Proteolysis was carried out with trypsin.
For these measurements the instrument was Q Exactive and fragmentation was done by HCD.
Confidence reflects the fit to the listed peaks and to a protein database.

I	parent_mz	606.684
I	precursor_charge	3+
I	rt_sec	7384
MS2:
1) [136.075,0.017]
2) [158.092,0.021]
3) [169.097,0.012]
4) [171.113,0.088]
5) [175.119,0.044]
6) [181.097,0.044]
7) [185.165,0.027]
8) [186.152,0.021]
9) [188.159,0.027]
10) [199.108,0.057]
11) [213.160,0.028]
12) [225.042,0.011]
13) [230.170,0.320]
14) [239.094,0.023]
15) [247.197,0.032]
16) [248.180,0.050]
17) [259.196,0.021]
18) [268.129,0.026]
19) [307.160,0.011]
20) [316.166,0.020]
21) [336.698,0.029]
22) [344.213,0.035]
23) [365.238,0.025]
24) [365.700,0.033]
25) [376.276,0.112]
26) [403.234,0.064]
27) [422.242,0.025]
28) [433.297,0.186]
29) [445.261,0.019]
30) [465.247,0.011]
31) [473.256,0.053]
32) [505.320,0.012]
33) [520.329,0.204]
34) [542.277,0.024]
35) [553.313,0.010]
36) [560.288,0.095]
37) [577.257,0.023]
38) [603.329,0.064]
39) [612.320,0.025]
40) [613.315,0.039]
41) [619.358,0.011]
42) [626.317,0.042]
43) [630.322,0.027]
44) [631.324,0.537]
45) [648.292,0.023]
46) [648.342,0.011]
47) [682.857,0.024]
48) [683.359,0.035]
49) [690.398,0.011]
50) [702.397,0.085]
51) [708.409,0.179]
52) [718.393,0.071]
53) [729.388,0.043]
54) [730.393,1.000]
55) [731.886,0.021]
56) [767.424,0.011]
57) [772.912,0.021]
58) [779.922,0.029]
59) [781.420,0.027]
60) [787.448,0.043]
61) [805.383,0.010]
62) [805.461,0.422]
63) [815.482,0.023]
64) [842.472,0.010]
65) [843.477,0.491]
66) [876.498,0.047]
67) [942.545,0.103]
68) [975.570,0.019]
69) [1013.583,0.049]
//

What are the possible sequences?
{"[TMT6plex]-NESAVIVAPTSSGK[TMT6plex]": "near certain, 99%"}

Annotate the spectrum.
mz,ion
169.097,int AP
171.113,int AV
181.097,int PT-18
185.165,int VI-28
199.108,int PT
213.160,int VI
230.170,whole tag
344.213,b(1)
376.276,y(1)
403.234,y(6)^2
433.297,y(2)
445.261,a(2)
473.256,b(2)
520.329,y(3)
542.277,b(3)-18
560.288,b(3)
603.329,a(4)
613.315,b(4)-18
631.324,b(4)
690.398,y(5)-18
702.397,a(5)
708.409,y(5)
730.393,b(5)
787.448,y(6)-18
805.461,y(6)
815.482,a(6)
843.477,b(6)
876.498,y(7)
942.545,b(7)
975.570,y(8)
1013.583,b(8)

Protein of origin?
Probable ATP-dependent RNA helicase DDX60-like (DDX60L, Q5H9U9), residues 758 to 771 (other genes whose proteins hold it: 1).

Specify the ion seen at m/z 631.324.
The ion observed at m/z 631.324 is b(4). It represents the first 4 residues (NESA), charge 1+.

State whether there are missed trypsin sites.
None present.

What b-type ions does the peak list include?
b1, b2, b3, b4, b5, b6, b7 and b8.